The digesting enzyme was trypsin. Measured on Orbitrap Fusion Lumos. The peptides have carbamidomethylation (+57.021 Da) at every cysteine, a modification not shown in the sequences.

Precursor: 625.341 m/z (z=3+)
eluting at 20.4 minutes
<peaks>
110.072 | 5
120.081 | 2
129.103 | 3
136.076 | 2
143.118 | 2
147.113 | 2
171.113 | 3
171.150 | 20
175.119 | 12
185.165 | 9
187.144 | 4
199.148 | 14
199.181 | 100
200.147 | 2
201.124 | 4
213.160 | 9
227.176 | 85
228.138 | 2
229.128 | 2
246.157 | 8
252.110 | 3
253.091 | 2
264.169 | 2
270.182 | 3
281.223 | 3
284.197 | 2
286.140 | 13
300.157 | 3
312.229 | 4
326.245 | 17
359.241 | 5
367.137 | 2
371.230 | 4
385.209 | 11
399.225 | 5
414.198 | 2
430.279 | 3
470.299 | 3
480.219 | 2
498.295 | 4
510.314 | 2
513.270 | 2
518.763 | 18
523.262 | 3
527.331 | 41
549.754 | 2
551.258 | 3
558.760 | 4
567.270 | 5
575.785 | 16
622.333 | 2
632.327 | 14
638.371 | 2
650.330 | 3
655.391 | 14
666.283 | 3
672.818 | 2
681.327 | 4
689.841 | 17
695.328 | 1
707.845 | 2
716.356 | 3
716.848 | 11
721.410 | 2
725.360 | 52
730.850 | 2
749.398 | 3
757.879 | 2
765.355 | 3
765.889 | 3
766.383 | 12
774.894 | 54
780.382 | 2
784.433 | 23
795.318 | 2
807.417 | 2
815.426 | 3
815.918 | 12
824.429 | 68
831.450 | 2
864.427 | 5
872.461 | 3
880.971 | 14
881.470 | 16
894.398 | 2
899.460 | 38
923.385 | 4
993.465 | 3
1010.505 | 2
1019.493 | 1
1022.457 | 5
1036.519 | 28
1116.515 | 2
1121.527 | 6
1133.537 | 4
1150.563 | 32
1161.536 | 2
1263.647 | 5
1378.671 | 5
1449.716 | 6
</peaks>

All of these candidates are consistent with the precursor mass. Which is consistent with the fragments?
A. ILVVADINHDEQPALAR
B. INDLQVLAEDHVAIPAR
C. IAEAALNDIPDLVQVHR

Which one? A, ILVVADINHDEQPALAR.

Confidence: confident
Assignments: 110.072 -> imm(H), 143.118 -> int VA-CO, 171.113 -> int VA, 175.119 -> y1, 185.165 -> int LV-CO, 199.181 -> a2, 213.160 -> int LV, 227.176 -> b2, 229.128 -> y2-NH3, 246.157 -> y2, 252.110 -> int NH, 264.169 -> y5++, 270.182 -> int VVA, 286.140 -> int VAD, 300.157 -> int ADI, 312.229 -> int LVV, 326.245 -> b3, 359.241 -> y3, 367.137 -> int NHD, 385.209 -> int VVAD, 399.225 -> int VADI, 414.198 -> int ADIN, 430.279 -> y4, 480.219 -> int DINH, 518.763 -> y9++, 527.331 -> y5, 567.270 -> y10-NH3++, 575.785 -> y10++, 632.327 -> y11++, 655.391 -> y6, 681.327 -> y12-NH3++, 689.841 -> y12++, 716.356 -> y13-H2O++, 716.848 -> y13-NH3++, 725.360 -> y13++, 749.398 -> b14-H2O++, 765.889 -> y14-H2O++, 766.383 -> y14-NH3++, 774.894 -> y14++, 784.433 -> y7, 815.426 -> y15-H2O++, 815.918 -> y15-NH3++, 824.429 -> y15++, 872.461 -> y16-NH3++, 880.971 -> y16++, 881.470 -> y16++ isotope, 899.460 -> y8, 1019.493 -> y9-NH3, 1036.519 -> y9, 1133.537 -> y10-NH3, 1150.563 -> y10, 1263.647 -> y11, 1378.671 -> y12, 1449.716 -> y13